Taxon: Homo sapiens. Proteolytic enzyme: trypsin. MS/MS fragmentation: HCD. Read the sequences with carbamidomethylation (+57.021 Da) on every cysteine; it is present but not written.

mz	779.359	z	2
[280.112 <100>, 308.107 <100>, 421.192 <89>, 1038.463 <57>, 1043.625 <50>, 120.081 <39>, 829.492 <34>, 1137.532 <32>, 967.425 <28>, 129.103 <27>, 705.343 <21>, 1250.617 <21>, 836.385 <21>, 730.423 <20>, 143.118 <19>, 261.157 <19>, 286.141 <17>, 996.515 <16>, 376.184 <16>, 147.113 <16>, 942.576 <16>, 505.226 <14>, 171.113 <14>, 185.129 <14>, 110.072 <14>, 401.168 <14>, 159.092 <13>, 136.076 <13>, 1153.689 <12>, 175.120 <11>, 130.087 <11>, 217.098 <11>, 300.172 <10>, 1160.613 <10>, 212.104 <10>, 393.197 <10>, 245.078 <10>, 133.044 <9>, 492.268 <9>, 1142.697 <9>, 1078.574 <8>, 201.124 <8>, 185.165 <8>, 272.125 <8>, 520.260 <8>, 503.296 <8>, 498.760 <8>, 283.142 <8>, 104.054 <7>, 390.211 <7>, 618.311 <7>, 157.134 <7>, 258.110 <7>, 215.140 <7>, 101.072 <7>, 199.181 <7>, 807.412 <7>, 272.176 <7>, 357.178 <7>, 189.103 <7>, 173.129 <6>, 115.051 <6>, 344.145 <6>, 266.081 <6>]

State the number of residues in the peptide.
It has 13 residues.

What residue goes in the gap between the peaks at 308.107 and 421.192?
The gap is 113.085, which matches leucine or isoleucine (L/I), residue mass 113.084.

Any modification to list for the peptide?
No, none.

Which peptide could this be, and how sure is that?
CFLVAMMSLEDNK 99%

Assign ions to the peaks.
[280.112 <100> a2, 308.107 <100> b2, 421.192 <89> b3, 1038.463 <57> y9, 1043.625 <50> none, 120.081 <39> F immonium, 829.492 <34> none, 1137.532 <32> y10, 967.425 <28> y8, 129.103 <27> y1-H2O, 705.343 <21> y6, 1250.617 <21> y11, 836.385 <21> y7, 730.423 <20> none, 143.118 <19> int VA-CO, 261.157 <19> y2, 286.141 <17> none, 996.515 <16> none, 376.184 <16> y3, 147.113 <16> y1, 942.576 <16> none, 505.226 <14> y4, 171.113 <14> int VA, 185.129 <14> none, 110.072 <14> none, 401.168 <14> none, 159.092 <13> none, 136.076 <13> none, 1153.689 <12> none, 175.120 <11> none, 130.087 <11> y1-NH3, 217.098 <11> none, 300.172 <10> none, 1160.613 <10> none, 212.104 <10> none, 393.197 <10> a3, 245.078 <10> int ED, 133.044 <9> a1, 492.268 <9> a4, 1142.697 <9> none, 1078.574 <8> none, 201.124 <8> int SL, 185.165 <8> none, 272.125 <8> none, 520.260 <8> b4, 503.296 <8> none, 498.760 <8> none, 283.142 <8> none, 104.054 <7> M immonium, 390.211 <7> none, 618.311 <7> y5, 157.134 <7> none, 258.110 <7> none, 215.140 <7> none, 101.072 <7> none, 199.181 <7> none, 807.412 <7> none, 272.176 <7> none, 357.178 <7> none, 189.103 <7> none, 173.129 <6> int SL-CO, 115.051 <6> none, 344.145 <6> none, 266.081 <6> none]

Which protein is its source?
Transformation/transcription domain-associated protein (TRRAP, Q9Y4A5), residues 969 to 981.

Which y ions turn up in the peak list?
y1, y2, y3, y4, y5, y6, y7, y8, y9, y10 and y11.

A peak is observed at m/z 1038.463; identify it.
Ion y9 is the peak at m/z 1038.463: the last 9 residues (AMMSLEDNK), charge 1+.